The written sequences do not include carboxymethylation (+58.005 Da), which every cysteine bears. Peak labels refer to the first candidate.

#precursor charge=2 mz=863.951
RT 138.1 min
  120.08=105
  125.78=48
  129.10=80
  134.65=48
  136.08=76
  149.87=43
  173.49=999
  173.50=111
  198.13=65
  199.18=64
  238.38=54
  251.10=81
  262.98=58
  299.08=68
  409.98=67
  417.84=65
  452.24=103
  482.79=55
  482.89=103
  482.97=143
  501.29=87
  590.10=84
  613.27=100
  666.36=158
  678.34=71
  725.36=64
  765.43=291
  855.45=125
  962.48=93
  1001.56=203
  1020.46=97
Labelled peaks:
- imm. Y, 136.08
- y8 2+, 501.29
- b5, 613.27
- y5, 666.36
- y6, 765.43
- precursor-NH3 2+, 855.45
- b8, 962.48
- y8, 1001.56
Proposed sequence: [-17.0265]-QLLNCLHVVTLYNR (90%)
Modifications: cyclisation to pyroglutamate on the N-terminus
Molecular formula: C77H123N21O22S
Matched intensity: 30%
Backbone bonds with an ion: 4 of 13
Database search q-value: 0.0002
Source protein: Glycogen phosphorylase, brain form (PYGB, P11216)
Location: 577-590
Taxon: Homo sapiens
Precursor neutral mass: 1725.887 Da

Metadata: Material from Homo sapiens was analysed. The sample: material: immortalized podocytes, streptavidin pulldown; treatment: BioID bait Rac1; genotype: nucleotide-free mutant. Digestion protease: trypsin. The peptides were measured on Orbitrap Fusion.